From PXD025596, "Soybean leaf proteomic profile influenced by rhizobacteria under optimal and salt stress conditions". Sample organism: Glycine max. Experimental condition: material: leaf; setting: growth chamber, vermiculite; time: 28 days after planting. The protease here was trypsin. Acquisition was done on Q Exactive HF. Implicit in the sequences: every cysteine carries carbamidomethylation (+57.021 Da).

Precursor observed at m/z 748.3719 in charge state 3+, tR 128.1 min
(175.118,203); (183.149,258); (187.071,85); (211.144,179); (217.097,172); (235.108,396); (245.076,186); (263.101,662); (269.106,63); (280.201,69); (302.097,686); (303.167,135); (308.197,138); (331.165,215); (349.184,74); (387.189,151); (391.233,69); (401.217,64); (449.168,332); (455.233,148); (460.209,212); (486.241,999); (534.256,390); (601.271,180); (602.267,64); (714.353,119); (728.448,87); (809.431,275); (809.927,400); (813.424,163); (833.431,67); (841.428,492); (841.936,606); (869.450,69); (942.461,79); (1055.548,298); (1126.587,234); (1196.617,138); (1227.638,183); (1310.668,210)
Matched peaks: 175.118 y1 +R; 349.184 y3 +SS; 486.241 y4 +H; 601.271 y5 +D; 714.353 y6 +L; 813.424 y7 +V; 942.461 y8 +E; 1055.548 y9 +L; 1126.587 y10 +A; 1227.638 y11 +T; 841.428 y15^2; 263.101 b2 +FD; 449.168 b4 +EG; 869.450 b8; 1310.668 y12-CH4SO; 809.431 y15-CH4SO^2; 235.108 a2; 183.149 internal-LP-CO; 187.071 internal-EG; 211.144 internal-LP; 245.076 internal-DE; 302.097 internal-DEG; 308.197 internal-LPP; 455.233 internal-PPIM(ox); 809.927 y15-CH4SO^2 iso1; 841.936 y15^2 iso1
Plausible peptides: {"FDEGLPPIM(ox)TALEVLDHSSR": "99%"}
PTMs: oxidation on M9 | Formula: C98H155N25O33S | Theoretical neutral mass: 2242.0940 Da | Backbone bonds with an ion: 14 of 19 | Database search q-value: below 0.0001 | Stretches of unproven order: F1-D2, E3-G4, P6-I8